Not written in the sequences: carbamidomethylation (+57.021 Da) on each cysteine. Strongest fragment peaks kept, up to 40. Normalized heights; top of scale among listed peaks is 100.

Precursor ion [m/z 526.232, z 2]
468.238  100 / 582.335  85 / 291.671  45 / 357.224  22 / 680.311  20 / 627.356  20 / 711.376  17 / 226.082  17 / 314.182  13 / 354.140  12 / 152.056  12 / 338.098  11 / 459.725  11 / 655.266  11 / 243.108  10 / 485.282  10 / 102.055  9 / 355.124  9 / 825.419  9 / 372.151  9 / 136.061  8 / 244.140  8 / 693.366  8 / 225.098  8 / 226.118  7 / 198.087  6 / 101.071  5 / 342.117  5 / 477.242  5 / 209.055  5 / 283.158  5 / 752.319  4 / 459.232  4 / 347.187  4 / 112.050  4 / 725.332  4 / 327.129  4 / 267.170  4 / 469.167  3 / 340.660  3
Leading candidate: QNEPQIS(+79.97)R
Estimated confidence: secure, 99%
Elemental formula: C39H67N14O18P
Calculated mass: 1050.4495 Da
Bonds covered: 3 of 7
Neutral mass: 1050.449 Da
Marked peaks:
342.117 → y2
680.311 → y5
340.660 → y5++
243.108 → b2
372.151 → b3
244.140 → y2-H3PO4
357.224 → y3-H3PO4
485.282 → y4-H3PO4
582.335 → y5-H3PO4
291.671 → y5-H3PO4++
711.376 → y6-H3PO4
825.419 → y7-H3PO4
225.098 → b2-H2O
226.082 → b2-NH3
354.140 → b3-H2O
355.124 → b3-NH3
101.071 → a1
477.242 → prec-H3PO4++
226.118 → internal-PQ
468.238 → internal-EPQI
102.055 → E immonium

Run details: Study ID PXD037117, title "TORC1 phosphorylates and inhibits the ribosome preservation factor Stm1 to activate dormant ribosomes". Organisms in this study: Saccharomyces cerevisiae and Homo sapiens. Recorded for this sample: extract: phosphopeptides (Fe(III)-IMAC enrichment). MS instrument: Orbitrap Fusion Lumos.